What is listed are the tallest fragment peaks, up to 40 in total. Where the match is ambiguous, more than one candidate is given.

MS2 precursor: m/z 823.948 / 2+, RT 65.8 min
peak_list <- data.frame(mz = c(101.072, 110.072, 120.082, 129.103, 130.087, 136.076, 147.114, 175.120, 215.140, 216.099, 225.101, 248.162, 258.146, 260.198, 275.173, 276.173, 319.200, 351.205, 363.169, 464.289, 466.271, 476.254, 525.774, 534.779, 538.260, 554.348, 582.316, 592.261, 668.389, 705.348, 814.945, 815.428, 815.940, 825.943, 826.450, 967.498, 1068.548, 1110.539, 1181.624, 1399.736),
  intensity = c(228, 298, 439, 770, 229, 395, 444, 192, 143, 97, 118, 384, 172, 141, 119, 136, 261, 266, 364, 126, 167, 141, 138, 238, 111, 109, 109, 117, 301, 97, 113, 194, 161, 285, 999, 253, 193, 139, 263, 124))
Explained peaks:
| m/z | ion |
|---|---|
| 147.114 | y1 |
| 248.162 | y2 |
| 319.200 | y3 |
| 466.271 | y4 |
| 554.348 | b5 |
| 668.389 | b6 |
| 967.498 | b9 |
| 1068.548 | b10 |
| 534.779 | b10²⁺ |
| 1181.624 | b11 |
| 1399.736 | b13 |
| 129.103 | y1-H2O |
| 130.087 | y1-NH3 |
| 525.774 | b10-H2O²⁺ |
| 582.316 | b11-H2O²⁺ |
| 814.945 | p-H2O²⁺ |
| 815.428 | p-NH3²⁺ |
| 215.140 | internal TL |
| 101.072 | Imm-Q |
| 120.082 | Imm-F |
Leading candidate: RQAVVNPSDTLFATK, probability 99%
Explained intensity: 53%
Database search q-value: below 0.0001
Protein's organism: Candida albicans

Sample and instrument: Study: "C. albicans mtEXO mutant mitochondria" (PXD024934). Organism of origin: Candida albicans. Sample conditions: material: isolated mitochondria; extract: FASP trypsin digest. The peptides result from digestion with trypsin. The instrument in this experiment was LTQ Orbitrap Elite; ions were fragmented by HCD.